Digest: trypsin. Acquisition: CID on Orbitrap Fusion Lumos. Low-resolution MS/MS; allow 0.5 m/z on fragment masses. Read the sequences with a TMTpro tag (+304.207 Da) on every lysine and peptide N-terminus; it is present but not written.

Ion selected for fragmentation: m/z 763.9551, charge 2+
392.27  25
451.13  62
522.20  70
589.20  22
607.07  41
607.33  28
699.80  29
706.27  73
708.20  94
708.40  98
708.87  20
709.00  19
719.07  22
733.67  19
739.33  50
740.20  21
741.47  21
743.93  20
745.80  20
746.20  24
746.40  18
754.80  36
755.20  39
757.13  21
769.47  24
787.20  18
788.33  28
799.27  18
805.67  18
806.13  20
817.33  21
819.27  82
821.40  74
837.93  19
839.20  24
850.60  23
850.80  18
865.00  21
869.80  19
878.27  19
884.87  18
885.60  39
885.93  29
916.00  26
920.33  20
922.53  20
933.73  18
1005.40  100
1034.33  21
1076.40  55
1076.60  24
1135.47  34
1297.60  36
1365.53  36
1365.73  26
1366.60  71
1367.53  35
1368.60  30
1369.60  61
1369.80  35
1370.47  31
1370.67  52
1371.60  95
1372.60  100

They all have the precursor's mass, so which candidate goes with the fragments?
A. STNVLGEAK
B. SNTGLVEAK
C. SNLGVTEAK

It's A: STNVLGEAK.

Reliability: 99%
Fragment ions: 451.13 is y1+; 522.20 is y2+; 589.20 is b3-H2O+; 607.07 is b3+; 706.27 is b4+; 708.40 is y4+; 754.80 is precursor-H2O++; 819.27 is b5+; 821.40 is y5+; 920.33 is y6+; 1005.40 is b7+; 1034.33 is y7+; 1076.40 is b8+; 1135.47 is y8+